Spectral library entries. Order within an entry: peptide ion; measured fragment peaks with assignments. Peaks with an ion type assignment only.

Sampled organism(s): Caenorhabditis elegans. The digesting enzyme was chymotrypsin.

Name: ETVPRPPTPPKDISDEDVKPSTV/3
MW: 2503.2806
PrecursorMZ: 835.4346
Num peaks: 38
157.097 8 int. PS-CO
185.092 23 int. PS
189.087 8 int. ST
201.124 24 y2-H2O+
203.103 11 a2+
213.087 55 b2-H2O+
219.134 18 y2+
226.155 12 int. PK
228.171 13 int. VK
231.098 24 b2+
245.077 8 int. DE
254.161 9 int. PR
298.141 9 int. DIS-H2O
312.156 22 b3-H2O+
316.150 12 int. DIS
323.209 16 int. PPK
357.214 12 int. KDI
360.105 16 int. DED
403.220 57 y4+
438.235 12 int. PPKD
444.247 16 int. KDIS
447.137 27 int. SDED
531.313 33 y5+
549.316 17 int. PRPPT
565.310 10 b5-H2O+
583.321 18 b5+
630.383 13 y6+
649.350 11 b12-H2O++
850.481 42 a8+
860.464 52 b8-H2O+
878.475 100 b8+
1076.513 12 y10+
1315.697 8 b12+
1529.780 10 y14+
1626.833 14 y15+
1856.896 10 b17-H2O+
1874.919 15 b17+
2175.137 11 y20+
Match probability: 99%

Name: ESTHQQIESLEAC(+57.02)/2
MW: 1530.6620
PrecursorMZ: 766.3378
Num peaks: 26
133.043 13 Imm-C(cam)
173.129 9 int. SL-CO
179.049 100 y1+
199.072 6 b2-H2O+
201.124 14 int. SL
239.115 4 int. TH
243.134 8 int. IE
250.086 51 y2+
266.125 4 int. HQ
312.156 5 int. IES-H2O
330.167 6 int. IES
361.119 5 y3-H2O+
437.179 8 b4-H2O+
454.206 5 int. STHQ
565.240 4 b5-H2O+
583.251 21 b5+
693.298 18 b6-H2O+
711.309 28 b6+
806.383 11 b7-H2O+
824.394 19 b7+
935.429 5 b8-H2O+
953.439 16 b8+
1022.457 23 b9-H2O+
1040.470 14 b9+
1135.547 7 b10-H2O+
1282.594 4 b11+
Match probability: 99%

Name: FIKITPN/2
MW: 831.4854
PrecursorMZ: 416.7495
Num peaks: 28
120.081 100 Imm-F
133.061 9 y1+
171.113 3 int. TP-CO
199.108 6 int. TP
213.087 21 y2-NH3+
215.139 5 int. IT
230.113 70 y2+
233.165 58 a2+
242.186 11 int. IK
261.160 7 b2+
293.192 2 b5-H2O++
312.192 2 int. ITP
314.134 5 y3-NH3+
325.223 6 int. KIT-H2O
331.161 21 y3+
343.234 23 int. KIT
355.270 3 int. IKI
389.254 3 b3+
440.287 3 int. KITP
456.317 7 int. IKIT
484.326 9 b4-H2O+
502.338 10 b4+
554.329 2 y5-H2O+
572.339 15 y5+
575.391 2 a5+
585.375 4 b5-H2O+
603.385 10 b5+
685.424 3 y6+
Match probability: 99%

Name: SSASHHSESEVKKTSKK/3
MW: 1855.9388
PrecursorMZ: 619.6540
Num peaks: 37
157.061 27 b2-H2O+
175.071 22 b2+
225.099 20 int. SH
228.098 39 b3-H2O+
360.244 20 y6++
409.779 20 y7++
442.205 19 a5+
445.279 22 y4-H2O+
463.289 41 y4+
470.201 30 b5+
511.202 29 b10-H2O++
517.816 25 y9++
520.212 31 b10++
537.956 33 y14+++
573.375 34 y5-H2O+
590.646 44 y16+++
591.383 54 y5+
607.262 36 b6+
625.855 23 y11++
701.462 19 y6-H2O+
719.481 55 y6+
753.906 23 y13-H2O++
762.915 55 y13++
782.882 22 b15-H2O++
806.431 18 y14++
818.546 35 y7+
823.334 23 b8+
892.348 23 b9-H2O+
910.373 19 b9+
1021.396 22 b10-H2O+
1039.410 57 b10+
1138.474 34 b11+
1250.689 34 y11+
1369.747 31 y12-H2O+
1387.756 96 y12+
1682.890 100 y15+
1710.844 82 b16+
Match probability: 99%

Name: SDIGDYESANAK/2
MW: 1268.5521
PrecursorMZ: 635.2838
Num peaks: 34
129.102 25 y1-H2O+
136.076 17 Imm-Y
147.113 5 y1+
171.113 4 int. IG
175.072 15 a2+
200.140 4 y2-H2O+
201.124 13 y2-NH3+
203.067 26 b2+
218.150 11 y2+
229.119 4 int. DI
265.118 4 int. YE-CO
273.120 4 int. SAN
286.140 18 int. DIG
293.114 10 int. YE
298.140 4 b3-H2O+
315.167 8 y3-NH3+
332.194 25 y3+
336.120 5 int. GDY
344.157 3 int. SANA
373.170 4 b4+
380.144 3 int. YES
386.205 3 y4-NH3+
402.163 3 int. ESAN
465.163 3 int. GDYE
472.253 3 y5-H2O+
490.263 42 y5+
601.297 8 y6-H2O+
619.306 23 y6+
782.370 32 y7+
880.374 5 y8-NH3+
897.397 25 y8+
936.411 6 y9-H2O+
954.418 100 y9+
1067.500 11 y10+
Match probability: 99%